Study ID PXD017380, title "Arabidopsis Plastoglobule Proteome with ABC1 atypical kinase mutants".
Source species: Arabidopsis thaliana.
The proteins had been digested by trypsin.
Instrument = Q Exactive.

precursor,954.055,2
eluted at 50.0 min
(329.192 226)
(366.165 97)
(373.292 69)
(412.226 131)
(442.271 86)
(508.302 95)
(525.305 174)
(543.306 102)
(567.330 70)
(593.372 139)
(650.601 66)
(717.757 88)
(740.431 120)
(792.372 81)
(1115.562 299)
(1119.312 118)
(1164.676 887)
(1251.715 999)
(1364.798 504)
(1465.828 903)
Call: ITNLTLSPS[+27.9949]VIFGYLLK
Reliability: less likely
Precursor neutral mass: 1906.095 Da
Peaks accounted for: 442.271 -> b(4), 525.305 -> b(5)-H2O, 593.372 -> y(5), 740.431 -> y(6), 1164.676 -> y(10), 1251.715 -> y(11), 1364.798 -> y(12), 1465.828 -> y(13)